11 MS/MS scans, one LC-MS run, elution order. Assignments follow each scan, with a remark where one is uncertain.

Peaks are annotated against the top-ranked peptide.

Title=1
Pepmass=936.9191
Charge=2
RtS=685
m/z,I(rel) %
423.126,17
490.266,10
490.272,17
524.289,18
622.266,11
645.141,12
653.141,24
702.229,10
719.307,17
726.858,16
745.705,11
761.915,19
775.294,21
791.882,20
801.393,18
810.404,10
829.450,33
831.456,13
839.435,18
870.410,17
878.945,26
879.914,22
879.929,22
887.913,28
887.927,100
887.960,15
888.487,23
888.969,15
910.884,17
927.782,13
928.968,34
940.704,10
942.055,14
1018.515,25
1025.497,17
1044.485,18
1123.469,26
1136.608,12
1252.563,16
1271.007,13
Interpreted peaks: 829.450 = y8; 423.126 = b4; 622.266 = b6 +AK; 719.307 = b7 +P; 801.393 = y16-NH3++; 524.289 = b6-H3PO4; 887.927 = p-H3PO4++
Peptide matches:
#1 SS[Phospho]PAAKPGST[Phospho]PSRPSSAK (0.20)
#2 S[Phospho]SPAAKPGST[Phospho]PSRPSSAK (0.15)
#3 SS[Phospho]PAAKPGS[Phospho]TPSRPSSAK (0.10)
#4 S[Phospho]S[Phospho]PAAKPGSTPSRPSSAK (0.10)
#5 anything else (0.45)
Positional isomers that this scan does not fully resolve.

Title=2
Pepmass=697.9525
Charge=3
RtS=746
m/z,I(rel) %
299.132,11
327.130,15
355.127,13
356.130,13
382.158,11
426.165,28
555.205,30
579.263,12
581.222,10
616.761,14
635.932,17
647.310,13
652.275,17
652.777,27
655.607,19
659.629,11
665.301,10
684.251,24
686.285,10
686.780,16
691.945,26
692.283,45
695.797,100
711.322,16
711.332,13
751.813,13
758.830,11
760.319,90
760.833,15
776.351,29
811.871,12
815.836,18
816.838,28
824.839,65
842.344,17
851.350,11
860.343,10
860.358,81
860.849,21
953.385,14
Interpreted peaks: 616.761 = y10++; 652.275 = y11++ +A; 695.797 = y12++ +S; 760.319 = y13++ +E; 824.839 = y14++ +E; 860.358 = y15++ +A; 953.385 = y17++ +GE; 635.932 = y17+++; 711.332 = y13-H3PO4++; 815.836 = y14-H2O++; 851.350 = y15-H2O++; 355.127 = b4-H2O; 426.165 = b5-H2O; 555.205 = b6-H2O; 684.251 = b7-H2O; 691.945 = p-H2O+++; 652.777 = y11++ 13C; 692.283 = p-H2O+++ 13C
Peptide matches:
#1 EGGEAEESATDTTS[Phospho]ETNKR (0.35)
#2 EGGEAEESATDTTSET[Phospho]NKR (0.20)
#3 EGGEAEESATDT[Phospho]TSETNKR (0.10)
#4 EGGEAEESATDTT[Phospho]SETNKR (0.10)
#5 anything else (0.25)
Positional isomers that this scan does not fully resolve.

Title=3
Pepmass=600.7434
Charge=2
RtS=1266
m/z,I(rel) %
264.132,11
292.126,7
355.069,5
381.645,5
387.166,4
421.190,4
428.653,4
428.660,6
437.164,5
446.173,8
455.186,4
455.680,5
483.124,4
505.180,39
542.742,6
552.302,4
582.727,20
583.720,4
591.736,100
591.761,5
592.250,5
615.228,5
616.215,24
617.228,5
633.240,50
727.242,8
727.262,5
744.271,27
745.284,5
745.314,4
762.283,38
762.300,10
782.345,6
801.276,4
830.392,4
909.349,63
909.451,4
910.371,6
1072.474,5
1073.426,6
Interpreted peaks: 505.180 = y3 +Y[Phospho]SR; 633.240 = y4 +Q; 762.283 = y5 +E; 381.645 = y5++; 909.349 = y6 +F; 292.126 = b2 +QY; 615.228 = y4-H2O; 616.215 = y4-NH3; 744.271 = y5-H2O; 446.173 = y6-H2O++; 421.190 = b3-H2O; 264.132 = a2; 591.736 = p-H2O++
Peptide matches:
#1 QYFEQY[Phospho]SR (0.99)
Theoretical neutral mass: 1199.4649 Da; Error: +6.2 ppm; Taxon: Homo sapiens

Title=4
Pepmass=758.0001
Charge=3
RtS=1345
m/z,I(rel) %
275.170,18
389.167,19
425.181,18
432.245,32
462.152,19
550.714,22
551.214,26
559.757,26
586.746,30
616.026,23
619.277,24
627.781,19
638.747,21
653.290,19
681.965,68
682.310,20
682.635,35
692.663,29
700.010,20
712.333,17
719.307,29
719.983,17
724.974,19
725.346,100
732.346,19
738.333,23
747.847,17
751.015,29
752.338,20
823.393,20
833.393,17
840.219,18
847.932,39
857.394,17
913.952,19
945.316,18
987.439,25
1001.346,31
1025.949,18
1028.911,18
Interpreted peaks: 432.245 = y4; 681.965 = y18+++; 724.974 = y19+++ +E; 559.757 = b10++; 619.277 = y11-H3PO4++; 747.847 = y13-H3PO4++; 725.346 = p-H3PO4+++; 752.338 = p-NH3+++
Peptide matches:
#1 VEHGSGLTRT[Phospho]PSS[Phospho]EEISPTK (0.10)
#2 VEHGSGLTRT[Phospho]PS[Phospho]SEEISPTK (0.05)
#3 VEHGSGLTRTPS[Phospho]S[Phospho]EEISPTK (0.05)
#4 anything else (0.80)
Positional isomers that this scan does not fully resolve.

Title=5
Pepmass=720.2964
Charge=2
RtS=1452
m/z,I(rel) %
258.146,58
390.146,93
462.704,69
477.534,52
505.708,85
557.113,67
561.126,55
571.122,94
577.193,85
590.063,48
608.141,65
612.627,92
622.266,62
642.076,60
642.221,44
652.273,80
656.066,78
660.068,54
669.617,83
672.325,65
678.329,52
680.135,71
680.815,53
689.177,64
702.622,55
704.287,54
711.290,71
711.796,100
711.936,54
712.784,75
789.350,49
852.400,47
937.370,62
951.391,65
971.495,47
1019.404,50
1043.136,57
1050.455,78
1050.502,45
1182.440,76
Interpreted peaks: 390.146 = y2 +Y[Phospho]K; 652.273 = y4 +YV; 852.400 = y6 +SI; 1182.440 = y8 +SY[Phospho]; 258.146 = b2 +KE; 951.391 = b7; 1050.455 = b8 +V; 711.290 = p-H2O++; 711.796 = p-NH3++
Peptide matches:
#1 KESY[Phospho]SIYVY[Phospho]K (0.95)
Theoretical neutral mass: 1438.5823 Da; Error: -2.8 ppm

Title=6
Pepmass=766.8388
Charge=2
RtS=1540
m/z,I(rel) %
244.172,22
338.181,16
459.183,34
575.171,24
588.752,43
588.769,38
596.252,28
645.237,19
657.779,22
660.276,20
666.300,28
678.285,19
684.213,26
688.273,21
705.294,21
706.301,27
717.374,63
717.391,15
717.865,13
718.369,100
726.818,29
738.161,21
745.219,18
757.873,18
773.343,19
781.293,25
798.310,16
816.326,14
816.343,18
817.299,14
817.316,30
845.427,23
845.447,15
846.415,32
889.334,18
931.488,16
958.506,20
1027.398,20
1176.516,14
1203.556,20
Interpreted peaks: 338.181 = y2 +YR; 717.374 = y6; 845.427 = y7 +Q; 958.506 = y8 +L; 575.171 = b4; 816.326 = b6 +LQ; 1027.398 = b8 +PN; 798.310 = b6-H2O; 717.865 = p-H3PO4++
Peptide matches:
#1 TTEY[Phospho]LQPNPAYR (0.60)
#2 TT[Phospho]EYLQPNPAYR (0.15)
#3 T[Phospho]TEYLQPNPAYR (0.10)
Positional isomers that this scan does not fully resolve.
Taxon: Homo sapiens

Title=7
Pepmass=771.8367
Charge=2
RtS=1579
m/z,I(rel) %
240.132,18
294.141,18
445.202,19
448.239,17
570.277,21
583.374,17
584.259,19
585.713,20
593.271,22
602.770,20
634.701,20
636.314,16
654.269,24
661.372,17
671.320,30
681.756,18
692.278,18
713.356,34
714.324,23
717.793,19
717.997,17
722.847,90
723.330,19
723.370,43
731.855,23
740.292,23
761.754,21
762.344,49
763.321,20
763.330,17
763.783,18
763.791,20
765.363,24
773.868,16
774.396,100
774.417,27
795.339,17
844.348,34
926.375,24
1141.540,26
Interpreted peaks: 448.239 = y3 +IC[Carbamidomethyl]R; 774.396 = y6 +PQT; 722.847 = p-H3PO4++; 763.321 = p-NH3++
Peptide matches:
#1 GQSTDS[Phospho]LPQTIC[Carbamidomethyl]R (0.40)
#2 GQST[Phospho]DSLPQTIC[Carbamidomethyl]R (0.10)
#3 GQS[Phospho]TDSLPQTIC[Carbamidomethyl]R (0.10)
#4 anything else (0.40)
Positional isomers that this scan does not fully resolve.

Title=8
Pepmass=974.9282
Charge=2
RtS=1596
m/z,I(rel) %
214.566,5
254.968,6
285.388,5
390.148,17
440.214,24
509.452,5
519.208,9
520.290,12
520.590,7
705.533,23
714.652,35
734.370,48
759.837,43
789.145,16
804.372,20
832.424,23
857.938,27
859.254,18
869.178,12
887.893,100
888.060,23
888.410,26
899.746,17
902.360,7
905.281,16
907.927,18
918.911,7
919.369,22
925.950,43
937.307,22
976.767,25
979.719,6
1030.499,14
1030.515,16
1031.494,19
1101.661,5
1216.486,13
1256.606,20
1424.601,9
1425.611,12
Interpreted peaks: 1030.499 = y9; 887.893 = y16++; 440.214 = b5; 919.369 = b9; 1216.486 = b12 +PEA; 925.950 = p-H3PO4++
Peptide matches:
#1 SSPPASS[Phospho]PQPEAPTSSWR (0.50)
#2 SSPPAS[Phospho]SPQPEAPTSSWR (0.10)
#3 anything else (0.40)
Positional isomers that this scan does not fully resolve.

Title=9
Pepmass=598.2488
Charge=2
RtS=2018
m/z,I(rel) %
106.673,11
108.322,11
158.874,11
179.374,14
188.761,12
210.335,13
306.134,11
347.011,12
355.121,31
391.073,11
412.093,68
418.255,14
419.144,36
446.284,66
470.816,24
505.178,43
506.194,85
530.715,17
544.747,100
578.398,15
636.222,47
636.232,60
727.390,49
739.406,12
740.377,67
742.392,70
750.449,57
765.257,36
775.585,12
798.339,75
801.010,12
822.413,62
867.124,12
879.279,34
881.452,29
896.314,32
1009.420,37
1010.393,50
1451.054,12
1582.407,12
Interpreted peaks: 505.178 = y3 +SY[Phospho]R; 636.222 = y4 +M; 765.257 = y5 +E; 896.314 = y6 +M; 879.279 = y6-NH3
Peptide matches:
#1 SVLMEMSY[Phospho]R (0.90)
Theoretical neutral mass: 1194.4814 Da; Error: +1.3 ppm; Taxon: Homo sapiens

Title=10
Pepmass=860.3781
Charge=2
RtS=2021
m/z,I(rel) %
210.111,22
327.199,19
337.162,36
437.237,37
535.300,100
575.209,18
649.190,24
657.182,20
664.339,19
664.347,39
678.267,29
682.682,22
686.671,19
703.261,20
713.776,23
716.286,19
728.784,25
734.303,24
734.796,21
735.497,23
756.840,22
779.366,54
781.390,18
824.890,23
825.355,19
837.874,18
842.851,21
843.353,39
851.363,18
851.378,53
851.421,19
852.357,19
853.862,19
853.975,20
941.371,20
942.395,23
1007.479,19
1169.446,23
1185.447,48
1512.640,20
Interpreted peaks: 941.371 = y7; 1185.447 = y9 +ED; 337.162 = b3 +AHQ; 535.300 = b5 +VV; 664.339 = b6 +E; 779.366 = b7 +D; 678.267 = b11++; 851.363 = p-H2O++; 327.199 = int QVV
Peptide matches:
#1 AHQVVEDGY[Phospho]EFFAK (0.90)
Theoretical neutral mass: 1718.7342 Da; Error: +4.4 ppm

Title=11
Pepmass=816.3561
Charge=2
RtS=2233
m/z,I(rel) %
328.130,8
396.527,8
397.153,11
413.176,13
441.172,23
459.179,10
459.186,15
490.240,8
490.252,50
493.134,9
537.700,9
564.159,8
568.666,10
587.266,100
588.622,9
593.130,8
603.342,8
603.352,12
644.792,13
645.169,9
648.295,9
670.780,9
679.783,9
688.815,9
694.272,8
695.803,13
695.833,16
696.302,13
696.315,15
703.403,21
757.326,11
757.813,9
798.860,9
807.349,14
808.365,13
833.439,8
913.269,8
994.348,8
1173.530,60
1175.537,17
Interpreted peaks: 490.252 = y4; 603.342 = y5 +L; 833.439 = y7 +MV; 1173.530 = y9 +PY[Phospho]; 587.266 = y9++; 459.186 = b4; 441.172 = b4-H2O; 913.269 = b7-NH3; 807.349 = p-H2O++
Peptide matches:
#1 EQSNPY[Phospho]MVLDIDK (0.90)
Theoretical neutral mass: 1630.6950 Da; Error: +1.6 ppm; Taxon: Homo sapiens

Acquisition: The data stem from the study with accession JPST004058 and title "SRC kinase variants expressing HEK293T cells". Taxonomy: Homo sapiens. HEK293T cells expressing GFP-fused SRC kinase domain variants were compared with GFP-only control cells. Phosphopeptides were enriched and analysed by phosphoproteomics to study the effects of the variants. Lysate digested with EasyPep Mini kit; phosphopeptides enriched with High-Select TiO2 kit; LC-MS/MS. Peptides were produced with trypsin as the protease.